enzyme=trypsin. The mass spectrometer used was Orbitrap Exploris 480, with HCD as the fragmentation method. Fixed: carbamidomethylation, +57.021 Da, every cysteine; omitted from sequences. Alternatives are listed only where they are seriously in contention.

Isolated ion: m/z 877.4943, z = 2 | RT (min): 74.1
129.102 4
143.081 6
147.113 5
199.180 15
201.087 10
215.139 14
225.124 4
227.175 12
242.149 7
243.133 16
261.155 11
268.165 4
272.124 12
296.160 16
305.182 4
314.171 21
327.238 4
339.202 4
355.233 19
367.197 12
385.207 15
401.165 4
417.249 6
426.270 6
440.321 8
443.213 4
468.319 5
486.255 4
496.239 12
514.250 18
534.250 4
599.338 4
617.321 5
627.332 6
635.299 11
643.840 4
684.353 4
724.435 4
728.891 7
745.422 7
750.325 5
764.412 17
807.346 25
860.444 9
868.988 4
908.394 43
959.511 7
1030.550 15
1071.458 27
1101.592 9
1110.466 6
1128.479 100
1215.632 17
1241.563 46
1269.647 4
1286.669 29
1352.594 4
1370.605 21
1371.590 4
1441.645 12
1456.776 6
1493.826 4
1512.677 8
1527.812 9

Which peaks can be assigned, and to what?
147.113 -> y1 +K, 261.155 -> y2 +N, 417.249 -> y4 +GV, 617.321 -> y6 +AE, 745.422 -> y7 +K, 860.444 -> y8 +D, 959.511 -> y9 +V, 1030.550 -> y10 +A, 1101.592 -> y11 +A, 1215.632 -> y12 +N, 1286.669 -> y13 +A, 643.840 -> y13++, 1456.776 -> y15 +GI, 728.891 -> y15++, 1527.812 -> y16 +A, 764.412 -> y16++, 227.175 -> b2 +LI, 355.233 -> b4 +AG, 468.319 -> b5 +I, 724.435 -> b8 +ANA, 1493.826 -> b16, 129.102 -> y1-H2O, 1269.647 -> y13-NH3, 199.180 -> a2, 327.238 -> a4, 440.321 -> a5, 868.988 -> precursor-NH3++, 242.149 -> int IAG

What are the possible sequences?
{"LIAGIANAAVDKAEGVNK": "very strong, 99%"}
Looks chimeric with: ELAAELGYTGDTNDSAK [z=2] - 243.133 -> b2, 305.182 -> y3, 314.171 -> b3, 385.207 -> b4, 514.250 -> b5, 534.250 -> y5, 627.332 -> b6, 635.299 -> y6, 684.353 -> b7, 750.325 -> y7, 807.346 -> y8, 908.394 -> y9, 1071.458 -> y10, 1128.479 -> y11, 1241.563 -> y12, 1370.605 -> y13, 1441.645 -> y14, 1512.677 -> y15